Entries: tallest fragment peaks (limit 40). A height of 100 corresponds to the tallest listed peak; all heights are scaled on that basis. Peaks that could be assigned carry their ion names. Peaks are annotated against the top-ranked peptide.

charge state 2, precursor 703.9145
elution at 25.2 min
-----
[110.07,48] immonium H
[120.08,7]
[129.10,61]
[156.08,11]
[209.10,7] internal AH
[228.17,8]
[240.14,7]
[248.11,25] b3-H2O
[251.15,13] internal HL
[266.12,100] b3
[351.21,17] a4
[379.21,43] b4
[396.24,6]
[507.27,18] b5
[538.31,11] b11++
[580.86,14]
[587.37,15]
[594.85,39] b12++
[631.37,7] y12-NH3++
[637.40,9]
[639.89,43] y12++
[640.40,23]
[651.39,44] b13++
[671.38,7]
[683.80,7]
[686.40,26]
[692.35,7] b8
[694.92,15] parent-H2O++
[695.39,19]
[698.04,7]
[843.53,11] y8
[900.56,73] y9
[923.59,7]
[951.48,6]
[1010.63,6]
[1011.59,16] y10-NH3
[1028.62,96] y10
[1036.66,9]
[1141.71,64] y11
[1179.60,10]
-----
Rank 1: GAHLQGGAKRVIIS (prob. 99%)
PTMs: none
Molecular formula: C61H107N21O17
Monoisotopic mass: 1405.8154 Da
Error: -0.7 ppm
Matched intensity: 73%
Bond coverage: 9 of 13
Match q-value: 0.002
Protein match: Glyceraldehyde-3-phosphate dehydrogenase (GAPDH, P04406)
Location: 109-122
Neutral mass: 1405.814 Da
Order not shown by the fragments: G1-A2, G7-A8, K9-V11

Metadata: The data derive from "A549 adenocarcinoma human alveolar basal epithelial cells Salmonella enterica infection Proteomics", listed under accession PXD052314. Species in the dataset: Escherichia coli and Homo sapiens. The sample: strain: A549; material: cells. These are peptides measured without any protease digest. The measurements used Orbitrap Exploris 480 as the mass spectrometer and HCD for fragmentation.